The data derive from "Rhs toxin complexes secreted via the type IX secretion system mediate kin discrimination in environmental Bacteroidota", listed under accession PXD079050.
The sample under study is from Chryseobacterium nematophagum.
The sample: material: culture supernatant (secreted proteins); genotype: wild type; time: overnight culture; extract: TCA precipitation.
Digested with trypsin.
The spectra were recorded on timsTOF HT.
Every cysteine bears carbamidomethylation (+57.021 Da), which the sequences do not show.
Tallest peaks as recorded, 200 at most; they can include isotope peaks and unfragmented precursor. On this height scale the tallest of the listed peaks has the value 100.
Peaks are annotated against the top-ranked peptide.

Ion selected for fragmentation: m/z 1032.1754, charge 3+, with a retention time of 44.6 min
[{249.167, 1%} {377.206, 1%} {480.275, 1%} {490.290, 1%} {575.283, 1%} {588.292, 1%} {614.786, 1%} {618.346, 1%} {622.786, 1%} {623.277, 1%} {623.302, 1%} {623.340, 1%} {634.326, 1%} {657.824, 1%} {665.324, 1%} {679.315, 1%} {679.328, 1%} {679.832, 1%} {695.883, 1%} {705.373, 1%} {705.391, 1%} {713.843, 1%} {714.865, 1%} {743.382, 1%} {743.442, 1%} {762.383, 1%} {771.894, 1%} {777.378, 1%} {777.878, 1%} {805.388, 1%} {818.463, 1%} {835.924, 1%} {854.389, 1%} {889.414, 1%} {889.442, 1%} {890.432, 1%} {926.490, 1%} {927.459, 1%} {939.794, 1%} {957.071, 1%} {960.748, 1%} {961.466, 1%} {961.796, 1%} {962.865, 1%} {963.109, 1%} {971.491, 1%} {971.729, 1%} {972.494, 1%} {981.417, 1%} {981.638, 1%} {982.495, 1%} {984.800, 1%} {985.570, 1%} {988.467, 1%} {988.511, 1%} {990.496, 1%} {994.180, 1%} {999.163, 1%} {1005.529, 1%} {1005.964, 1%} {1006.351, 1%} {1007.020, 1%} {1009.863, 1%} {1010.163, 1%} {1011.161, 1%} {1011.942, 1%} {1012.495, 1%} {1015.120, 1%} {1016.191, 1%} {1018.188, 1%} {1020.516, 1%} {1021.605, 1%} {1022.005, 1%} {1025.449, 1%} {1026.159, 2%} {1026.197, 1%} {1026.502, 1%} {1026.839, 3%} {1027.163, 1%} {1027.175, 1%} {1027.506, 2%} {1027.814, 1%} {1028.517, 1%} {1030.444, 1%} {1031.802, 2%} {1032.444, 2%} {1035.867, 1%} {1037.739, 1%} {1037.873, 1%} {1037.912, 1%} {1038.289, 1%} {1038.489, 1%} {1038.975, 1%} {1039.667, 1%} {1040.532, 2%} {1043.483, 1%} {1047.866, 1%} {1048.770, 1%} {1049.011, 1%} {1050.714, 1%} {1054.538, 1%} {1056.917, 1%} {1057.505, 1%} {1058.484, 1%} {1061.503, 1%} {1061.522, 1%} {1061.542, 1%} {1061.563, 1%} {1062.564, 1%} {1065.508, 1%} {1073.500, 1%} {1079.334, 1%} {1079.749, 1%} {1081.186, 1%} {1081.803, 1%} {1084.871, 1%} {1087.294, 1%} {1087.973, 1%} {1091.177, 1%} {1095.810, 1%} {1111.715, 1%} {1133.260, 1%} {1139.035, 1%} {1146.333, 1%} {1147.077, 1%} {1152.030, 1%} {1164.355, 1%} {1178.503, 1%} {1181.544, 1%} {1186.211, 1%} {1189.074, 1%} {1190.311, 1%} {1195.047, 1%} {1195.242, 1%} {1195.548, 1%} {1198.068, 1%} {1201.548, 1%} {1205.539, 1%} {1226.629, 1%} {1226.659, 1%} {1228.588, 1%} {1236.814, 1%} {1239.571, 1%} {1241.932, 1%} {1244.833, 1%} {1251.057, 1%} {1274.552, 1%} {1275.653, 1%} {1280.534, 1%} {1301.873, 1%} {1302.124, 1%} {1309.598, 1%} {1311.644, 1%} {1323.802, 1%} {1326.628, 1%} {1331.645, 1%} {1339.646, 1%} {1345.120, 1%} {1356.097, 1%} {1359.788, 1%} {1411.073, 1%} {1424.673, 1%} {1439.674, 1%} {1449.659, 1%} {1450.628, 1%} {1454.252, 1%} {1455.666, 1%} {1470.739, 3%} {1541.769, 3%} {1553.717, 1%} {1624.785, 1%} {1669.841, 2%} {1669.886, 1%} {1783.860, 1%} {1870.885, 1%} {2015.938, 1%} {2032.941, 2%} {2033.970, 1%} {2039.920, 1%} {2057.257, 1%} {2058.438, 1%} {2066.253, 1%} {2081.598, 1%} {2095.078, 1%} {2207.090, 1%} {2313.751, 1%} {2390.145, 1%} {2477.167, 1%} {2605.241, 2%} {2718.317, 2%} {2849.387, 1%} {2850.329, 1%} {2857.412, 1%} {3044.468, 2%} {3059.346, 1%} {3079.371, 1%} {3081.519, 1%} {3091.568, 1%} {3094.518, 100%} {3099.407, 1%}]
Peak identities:
* 1054.538 = y18++
* 889.442 = b8
* 622.786 = b11++ +PEE
* 679.328 = b12++ +I
* 1470.739 = b13 +L
* 1541.769 = b14 +A
* 1669.841 = b15 +Q
* 1783.860 = b16 +N
* 1870.885 = b17 +S
* 2033.970 = b18 +Y
* 1139.035 = b20++ +NE
* 2390.145 = b21 +L
* 2477.167 = b22 +S
* 2605.241 = b23 +Q
* 2718.317 = b24 +L
* 1339.646 = b12-H2O
* 762.383 = b14-H2O++
* 927.459 = b17-NH3++
* 2015.938 = b18-H2O
* 1065.508 = b19-H2O++
* 1026.159 = prec-NH3+++
* 679.832 = b12++ M+1
* 1026.502 = prec-NH3+++ M+1
* 1026.839 = prec-NH3+++ M+2
* 1027.175 = prec-NH3+++ M+3
What it could be:
#1 HTHKVDGNPEEILAQNSYNELSQLQTK picked at isotope +1 (uncertain)
#2 HTHKVDGNPEEILAQNSYNELSQLQ[+0.9840]TK (outside chance)
#3 HTHKVDGNPEEILAQNSYNELSQ[+0.9840]LQTK (outside chance)
Observed mass: 3093.504 Da (M+1 peak)